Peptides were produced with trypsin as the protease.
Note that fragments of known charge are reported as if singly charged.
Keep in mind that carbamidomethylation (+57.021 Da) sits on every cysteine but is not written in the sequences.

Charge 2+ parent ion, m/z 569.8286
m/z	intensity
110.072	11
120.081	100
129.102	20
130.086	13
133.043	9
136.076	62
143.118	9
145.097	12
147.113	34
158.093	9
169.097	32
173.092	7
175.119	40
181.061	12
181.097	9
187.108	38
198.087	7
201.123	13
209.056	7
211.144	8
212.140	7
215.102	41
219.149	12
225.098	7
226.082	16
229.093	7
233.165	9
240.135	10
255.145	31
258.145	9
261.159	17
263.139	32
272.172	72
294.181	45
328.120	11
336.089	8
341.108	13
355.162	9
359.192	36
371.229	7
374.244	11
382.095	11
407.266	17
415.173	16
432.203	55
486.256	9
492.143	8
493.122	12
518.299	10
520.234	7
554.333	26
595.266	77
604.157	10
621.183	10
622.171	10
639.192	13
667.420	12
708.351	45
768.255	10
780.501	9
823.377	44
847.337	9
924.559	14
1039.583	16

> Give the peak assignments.
120.081: imm. F
129.102: y1-H2O
130.086: y1-NH3
147.113: y1
187.108: a2
215.102: b2
240.135: internal GSL-H2O
258.145: internal GSL
294.181: y2
371.229: internal GSLL
374.244: internal LLF
407.266: y3
554.333: y4
667.420: y5
780.501: y6
924.559: y8
1039.583: y9

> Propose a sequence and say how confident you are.
1. VDGSLLFIFK | 99%

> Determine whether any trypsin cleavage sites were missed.
Missed cleavages: none.

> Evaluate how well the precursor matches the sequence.
A theoretical m/z of 569.8290 puts the error at -0.7 ppm.